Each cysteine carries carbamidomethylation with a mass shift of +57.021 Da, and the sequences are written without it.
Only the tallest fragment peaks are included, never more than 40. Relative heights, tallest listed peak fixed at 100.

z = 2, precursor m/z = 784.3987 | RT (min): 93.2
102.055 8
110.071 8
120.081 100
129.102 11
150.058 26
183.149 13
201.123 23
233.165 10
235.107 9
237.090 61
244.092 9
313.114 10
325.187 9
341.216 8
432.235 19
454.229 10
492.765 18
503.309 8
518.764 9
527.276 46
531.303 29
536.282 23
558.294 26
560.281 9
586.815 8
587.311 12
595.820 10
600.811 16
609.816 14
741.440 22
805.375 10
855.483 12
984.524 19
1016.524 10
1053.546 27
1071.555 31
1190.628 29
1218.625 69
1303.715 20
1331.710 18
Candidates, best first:
* FQRVPINESFISM	secure
PTMs: none
Formula: C71H110N18O20S
Calculated mass: 1566.7864 Da
Mass error: -2.3 ppm
Matched intensity: 81%
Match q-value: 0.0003
Protein's organism: Homo sapiens
Measured neutral mass: 1566.783 Da
Termini: one end was not made by the enzyme
Fragment annotation: {"150.058": "y1", "237.090": "y2", "432.235": "b3", "531.303": "b4", "741.440": "b6", "855.483": "b7", "984.524": "b8", "492.765": "b8(2+)", "1071.555": "b9", "536.282": "b9(2+)", "1218.625": "b10", "609.816": "b10(2+)", "1331.710": "b11", "1053.546": "b9-H2O", "527.276": "b9-H2O(2+)", "600.811": "b10-H2O(2+)", "503.309": "a4", "1190.628": "a10", "1303.715": "a11", "201.123": "int IS", "235.107": "int SF", "244.092": "int NE", "325.187": "int PIN", "454.229": "int PINE", "102.055": "immonium E", "120.081": "immonium F"}

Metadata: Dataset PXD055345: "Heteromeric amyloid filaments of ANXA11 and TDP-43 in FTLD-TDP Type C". The biological source of the sample is Homo sapiens. Experimental condition: material: prefrontal cortex, sarkosyl-insoluble filament extract; clinical group: FTLD-TDP type C; extract: sarkosyl-insoluble, chymotrypsin digest; fraction: 1. The peptides result from digestion with chymotrypsin. Run on Q Exactive Plus, fragmented with HCD.